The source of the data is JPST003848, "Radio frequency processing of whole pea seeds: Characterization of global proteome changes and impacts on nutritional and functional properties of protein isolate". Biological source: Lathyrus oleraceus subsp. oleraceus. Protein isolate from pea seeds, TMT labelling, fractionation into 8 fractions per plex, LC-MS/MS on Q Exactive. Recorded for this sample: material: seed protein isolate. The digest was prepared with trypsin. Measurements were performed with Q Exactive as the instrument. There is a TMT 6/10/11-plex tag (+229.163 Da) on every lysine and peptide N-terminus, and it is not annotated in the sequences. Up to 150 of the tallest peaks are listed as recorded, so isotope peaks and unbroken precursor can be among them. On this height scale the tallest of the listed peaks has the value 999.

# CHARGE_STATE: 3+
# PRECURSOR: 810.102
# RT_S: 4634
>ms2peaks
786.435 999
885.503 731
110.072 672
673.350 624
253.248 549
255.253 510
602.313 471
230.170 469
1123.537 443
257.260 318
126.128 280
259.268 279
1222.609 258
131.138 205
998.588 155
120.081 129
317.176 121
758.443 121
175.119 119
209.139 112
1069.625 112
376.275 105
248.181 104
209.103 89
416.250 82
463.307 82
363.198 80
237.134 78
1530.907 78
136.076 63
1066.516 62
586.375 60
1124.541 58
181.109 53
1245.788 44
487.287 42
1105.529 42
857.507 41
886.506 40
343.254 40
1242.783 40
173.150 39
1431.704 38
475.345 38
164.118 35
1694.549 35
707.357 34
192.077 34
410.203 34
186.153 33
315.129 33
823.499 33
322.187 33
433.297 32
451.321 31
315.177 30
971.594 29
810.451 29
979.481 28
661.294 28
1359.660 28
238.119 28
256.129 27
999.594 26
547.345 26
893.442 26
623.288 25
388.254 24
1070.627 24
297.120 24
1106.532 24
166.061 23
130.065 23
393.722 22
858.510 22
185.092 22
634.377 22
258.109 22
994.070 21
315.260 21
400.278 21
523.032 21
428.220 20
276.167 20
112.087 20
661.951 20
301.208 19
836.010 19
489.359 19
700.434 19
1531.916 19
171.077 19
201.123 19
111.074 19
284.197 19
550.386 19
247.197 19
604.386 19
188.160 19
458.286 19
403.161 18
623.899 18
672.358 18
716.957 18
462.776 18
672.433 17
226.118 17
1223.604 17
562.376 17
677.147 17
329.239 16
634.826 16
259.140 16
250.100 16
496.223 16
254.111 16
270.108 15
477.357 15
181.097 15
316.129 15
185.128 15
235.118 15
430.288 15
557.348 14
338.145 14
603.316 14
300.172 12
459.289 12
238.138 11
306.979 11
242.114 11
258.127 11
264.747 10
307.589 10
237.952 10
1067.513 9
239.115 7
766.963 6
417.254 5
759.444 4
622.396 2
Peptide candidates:
* WADALVIAHVGSTSLWESTR, probability 99%
PTMs: only the fixed ones
Molecular formula: C107[13C]4H171N28[15N]O32
Calculated mass: 2427.2749 Da
Explained intensity: 63%
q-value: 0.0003
From protein: Protein transport protein Sec31B (KIW84_075147, A0A9D4ZXQ5)
Location: 583-602
Neutral mass: 2427.284 Da
Fragment matches: immonium H 110.072 | immonium H iso1 111.074 | immonium R-NH3 112.087 | reporter ion 126.128 | reporter ion 131.138 | y1+ 175.119 | AH-CO internal 181.109 | AL internal 185.128 | SL internal 201.123 | AH internal 209.103 | HV-CO internal 209.139 | cleaved tag 230.170 | HV internal 237.134 | HV internal iso1 238.138 | ADA internal 258.109 | y2-NH3+ 259.140 | y2+ 276.167 | ALV internal 284.197 | LW internal 300.172 | WE internal 316.129 | IAH internal 322.187 | y3+ 363.198 | a1+ 388.254 | WES internal 403.161 | b1+ 416.250 | b1+ iso1 417.254 | b2+ 487.287 | b3+ 602.313 | b3+ iso1 603.316 | y5-NH3+ 661.294 | b4+ 673.350 | a5+ 758.443 | a5+ iso1 759.444 | b5+ 786.435 | a6+ 857.507 | a6+ iso1 858.510 | b6+ 885.503 | b6+ iso1 886.506 | y8+ 979.481 | b7+ 998.588 | b7+ iso1 999.594 | y9+ 1066.516 | y9+ iso1 1067.513 | b8+ 1069.625 | b8+ iso1 1070.627 | y10-H2O+ 1105.529 | y10-H2O+ iso1 1106.532 | y10+ 1123.537 | y10+ iso1 1124.541 | y11+ 1222.609 | y11+ iso1 1223.604 | y12+ 1359.660